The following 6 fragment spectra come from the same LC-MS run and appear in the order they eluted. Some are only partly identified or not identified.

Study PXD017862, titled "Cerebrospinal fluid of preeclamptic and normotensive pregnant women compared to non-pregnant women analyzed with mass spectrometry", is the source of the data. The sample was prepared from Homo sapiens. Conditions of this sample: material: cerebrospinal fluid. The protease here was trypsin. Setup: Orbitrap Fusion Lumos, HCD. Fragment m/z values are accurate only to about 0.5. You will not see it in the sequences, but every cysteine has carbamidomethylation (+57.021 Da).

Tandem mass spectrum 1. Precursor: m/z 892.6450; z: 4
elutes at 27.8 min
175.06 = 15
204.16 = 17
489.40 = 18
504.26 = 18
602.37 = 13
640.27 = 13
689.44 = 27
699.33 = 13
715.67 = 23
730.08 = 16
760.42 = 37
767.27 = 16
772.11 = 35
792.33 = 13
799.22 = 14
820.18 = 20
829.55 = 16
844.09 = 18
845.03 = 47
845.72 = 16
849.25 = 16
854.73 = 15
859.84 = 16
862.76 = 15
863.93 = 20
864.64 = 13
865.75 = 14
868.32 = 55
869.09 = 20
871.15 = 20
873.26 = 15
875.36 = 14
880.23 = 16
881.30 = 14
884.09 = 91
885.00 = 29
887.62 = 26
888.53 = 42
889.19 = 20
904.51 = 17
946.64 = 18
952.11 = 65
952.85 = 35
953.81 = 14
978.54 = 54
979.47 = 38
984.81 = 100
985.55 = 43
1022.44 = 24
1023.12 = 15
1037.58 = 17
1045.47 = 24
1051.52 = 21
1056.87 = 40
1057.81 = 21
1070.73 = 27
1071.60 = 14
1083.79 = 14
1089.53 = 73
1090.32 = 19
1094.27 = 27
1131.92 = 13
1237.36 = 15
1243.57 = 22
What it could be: {"SSQGGSLPSEEKGHPQEES(ph)EESNVSMASLGEKR": "50%", "SSQGGSLPSEEKGHPQEESEES(ph)NVSMASLGEKR": "35%"}
Precursor neutral mass: 3566.551 Da
Matched peaks for the leading candidate:
y4: 489.40
y5: 602.37
y6: 689.44
y7: 760.42
y9: 978.54
y19++: 1094.27
y23+++: 880.23
y26+++: 984.81
y27+++: 1022.44
b6: 504.26
y1 or b2: 175.06
y25+++ or y26-H3PO4+++: 952.11
b31-H3PO4+++ or y30-H3PO4+++: 1056.87
y30+++ or b31+++: 1089.53
y31+++ or b32+++: 1131.92
p-H3PO4++++: 868.32
p-H2O++++: 888.53
y9 13C: 979.47

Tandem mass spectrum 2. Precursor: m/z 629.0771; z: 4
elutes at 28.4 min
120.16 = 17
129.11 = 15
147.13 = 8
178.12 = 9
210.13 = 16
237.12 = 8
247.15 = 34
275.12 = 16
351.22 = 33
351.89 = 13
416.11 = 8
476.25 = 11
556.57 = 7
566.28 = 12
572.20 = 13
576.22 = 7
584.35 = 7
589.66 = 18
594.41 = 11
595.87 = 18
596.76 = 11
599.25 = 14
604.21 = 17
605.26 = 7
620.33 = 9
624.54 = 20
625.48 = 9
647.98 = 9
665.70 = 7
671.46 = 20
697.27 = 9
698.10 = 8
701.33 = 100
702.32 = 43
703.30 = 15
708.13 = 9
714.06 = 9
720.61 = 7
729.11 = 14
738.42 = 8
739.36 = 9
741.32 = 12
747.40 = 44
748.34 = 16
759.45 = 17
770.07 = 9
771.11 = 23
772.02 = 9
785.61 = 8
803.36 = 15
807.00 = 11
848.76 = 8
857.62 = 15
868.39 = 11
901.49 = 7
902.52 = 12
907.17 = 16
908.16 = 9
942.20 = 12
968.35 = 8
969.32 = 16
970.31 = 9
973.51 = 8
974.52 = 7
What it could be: unassigned
Precursor neutral mass: 2512.279 Da

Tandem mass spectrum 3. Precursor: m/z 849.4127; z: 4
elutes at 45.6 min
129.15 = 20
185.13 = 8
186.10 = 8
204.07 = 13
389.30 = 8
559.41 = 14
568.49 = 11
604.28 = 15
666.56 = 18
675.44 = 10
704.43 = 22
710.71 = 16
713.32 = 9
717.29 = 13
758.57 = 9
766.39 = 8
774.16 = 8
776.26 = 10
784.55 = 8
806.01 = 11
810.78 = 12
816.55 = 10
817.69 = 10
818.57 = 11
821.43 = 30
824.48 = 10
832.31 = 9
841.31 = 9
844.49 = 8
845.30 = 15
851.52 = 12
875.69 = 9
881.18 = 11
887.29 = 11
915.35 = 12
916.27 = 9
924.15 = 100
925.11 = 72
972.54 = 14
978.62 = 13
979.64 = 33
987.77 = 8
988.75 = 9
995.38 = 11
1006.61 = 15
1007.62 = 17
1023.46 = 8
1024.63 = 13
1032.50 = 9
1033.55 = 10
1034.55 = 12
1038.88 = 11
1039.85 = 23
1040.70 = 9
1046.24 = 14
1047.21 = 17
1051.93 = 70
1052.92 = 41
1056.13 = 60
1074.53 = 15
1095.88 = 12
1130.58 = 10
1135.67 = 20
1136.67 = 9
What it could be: {"IAYKNWETEITAQPDGGKTEN(deam)CAVLSGAANGK": "80%"}
Precursor neutral mass: 3393.622 Da
Matched peaks:
y2: 204.07
y4: 389.30
y7: 604.28
y8: 717.29
y9: 816.55
y18++: 875.69
y19++: 924.15
y20++: 987.77
y21++: 1023.46
y23++: 1130.58
b2: 185.13
b6: 776.26
b8: 1006.61
b9: 1135.67
b9++: 568.49
b11++: 675.44
b15++: 881.18
y1-H2O: 129.15
y10 or b7-H2O: 887.29
b9 13C: 1136.67

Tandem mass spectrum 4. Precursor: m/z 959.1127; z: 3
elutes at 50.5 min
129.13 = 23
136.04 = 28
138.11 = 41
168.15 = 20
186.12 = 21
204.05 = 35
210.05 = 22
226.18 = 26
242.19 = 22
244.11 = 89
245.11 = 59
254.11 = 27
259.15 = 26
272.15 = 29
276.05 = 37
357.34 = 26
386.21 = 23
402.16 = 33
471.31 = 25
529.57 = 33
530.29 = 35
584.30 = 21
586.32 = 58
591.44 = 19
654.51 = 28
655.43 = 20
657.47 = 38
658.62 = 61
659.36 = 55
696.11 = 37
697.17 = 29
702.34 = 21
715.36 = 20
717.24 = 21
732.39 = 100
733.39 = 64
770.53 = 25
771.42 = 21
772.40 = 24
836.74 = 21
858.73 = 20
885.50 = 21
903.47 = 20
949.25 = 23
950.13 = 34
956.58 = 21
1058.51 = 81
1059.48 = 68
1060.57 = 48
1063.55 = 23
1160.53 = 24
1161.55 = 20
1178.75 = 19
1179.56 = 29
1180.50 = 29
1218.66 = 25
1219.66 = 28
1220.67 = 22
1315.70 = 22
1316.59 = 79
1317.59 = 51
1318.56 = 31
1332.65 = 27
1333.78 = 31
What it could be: {"DCGSVDGVIKEVNVSPCPTQ(deam)PCQLSK": "50%", "DCGSVDGVIKEVNVSPCPTQPCQ(deam)LSK": "35%"}
Precursor neutral mass: 2874.316 Da
Matched peaks for the leading candidate:
y6: 732.39
y9++: 530.29
y10: 1219.66
y11: 1316.59
y12++: 702.34
y15++: 858.73
y17+++: 658.62
y18+++: 696.11
y21++: 1179.56
b2: 276.05
b9: 903.47
b11: 1160.53
y1-H2O: 129.13
y6-NH3: 715.36
b4-H2O: 402.16
b9-H2O: 885.50
b20-H2O++: 1063.55
b11 13C: 1161.55
y10 13C: 1220.67
y11 13C: 1317.59

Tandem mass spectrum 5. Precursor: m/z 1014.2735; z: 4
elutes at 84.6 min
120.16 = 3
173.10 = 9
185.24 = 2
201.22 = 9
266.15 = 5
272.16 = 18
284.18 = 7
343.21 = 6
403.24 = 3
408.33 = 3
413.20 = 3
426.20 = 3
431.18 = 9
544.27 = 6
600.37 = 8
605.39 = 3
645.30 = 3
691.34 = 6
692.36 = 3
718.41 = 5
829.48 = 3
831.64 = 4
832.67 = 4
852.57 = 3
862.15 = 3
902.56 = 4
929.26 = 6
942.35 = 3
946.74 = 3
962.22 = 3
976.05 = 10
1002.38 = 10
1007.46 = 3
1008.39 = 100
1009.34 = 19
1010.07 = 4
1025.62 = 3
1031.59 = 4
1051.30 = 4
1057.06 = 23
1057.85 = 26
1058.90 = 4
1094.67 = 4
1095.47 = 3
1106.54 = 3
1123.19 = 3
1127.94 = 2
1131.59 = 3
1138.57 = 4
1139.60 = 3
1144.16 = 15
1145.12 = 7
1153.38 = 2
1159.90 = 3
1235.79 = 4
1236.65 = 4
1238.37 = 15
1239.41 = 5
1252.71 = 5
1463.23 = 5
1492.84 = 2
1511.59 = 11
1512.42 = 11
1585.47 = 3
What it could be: {"TVAAPSVFIFPPSDEQLKSGTASVVCLLNN(deam)FYPREAK": "45%", "TVAAPSVFIFPPSDEQLKSGTASVVCLLN(deam)NFYPREAK": "15%", "TVAAPSVFIFPPSDEQLKSGTASVVCLLNNFYPREAK selected as M+1": "10%", "TVAAPSVFIFPPSDEQ(deam)LKSGTASVVCLLNNFYPREAK": "5%"}
Precursor neutral mass: 4053.065 Da
Matched peaks for the leading candidate:
y5: 600.37
y8: 1025.62
y10: 1252.71
y27++: 1511.59
y28+++: 1057.06
y33+++: 1238.37
b2: 201.22
b3: 272.16
b4: 343.21
b19++: 1008.39
y8-H2O: 1007.46
a2: 173.10
F immonium: 120.16

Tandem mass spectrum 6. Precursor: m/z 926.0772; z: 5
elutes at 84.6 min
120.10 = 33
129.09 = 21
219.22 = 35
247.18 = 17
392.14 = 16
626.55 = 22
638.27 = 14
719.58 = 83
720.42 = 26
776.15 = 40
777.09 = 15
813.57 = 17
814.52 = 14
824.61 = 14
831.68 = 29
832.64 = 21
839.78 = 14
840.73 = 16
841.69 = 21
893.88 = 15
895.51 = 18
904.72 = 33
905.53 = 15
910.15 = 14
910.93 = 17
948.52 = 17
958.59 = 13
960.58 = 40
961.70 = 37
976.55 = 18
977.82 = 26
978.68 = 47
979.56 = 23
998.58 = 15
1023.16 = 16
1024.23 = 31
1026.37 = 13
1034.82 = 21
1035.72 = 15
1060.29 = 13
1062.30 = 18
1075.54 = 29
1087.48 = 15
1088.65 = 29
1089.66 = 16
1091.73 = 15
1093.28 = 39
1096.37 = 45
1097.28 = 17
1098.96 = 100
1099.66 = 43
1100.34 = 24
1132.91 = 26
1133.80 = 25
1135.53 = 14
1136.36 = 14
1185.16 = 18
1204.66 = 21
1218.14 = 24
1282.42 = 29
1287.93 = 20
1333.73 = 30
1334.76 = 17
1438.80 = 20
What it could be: {"VFDEFKPLVEEPQNLIKQNCELFEQLGEYKFQ(deam)NALLVR": "25%", "VFDEFKPLVEEPQ(deam)NLIKQNCELFEQLGEYKFQNALLVR": "15%", "VFDEFKPLVEEPQN(deam)LIKQNCELFEQLGEYKFQNALLVR": "10%", "VFDEFKPLVEEPQNLIKQNCELFEQLGEYKFQN(deam)ALLVR": "10%"}
Precursor neutral mass: 4625.350 Da
Matched peaks for the leading candidate:
y12: 1438.80
y14++: 840.73
y16++: 978.68
y18++: 1099.66
y27+++: 1098.96
y32+++: 1287.93
b2: 247.18
b5: 638.27
b8: 976.55
b9: 1075.54
b10: 1204.66
b11: 1333.73
b15++: 893.88
b19++: 1135.53
b8-H2O: 958.59
a2: 219.22
F immonium: 120.10
b11 13C: 1334.76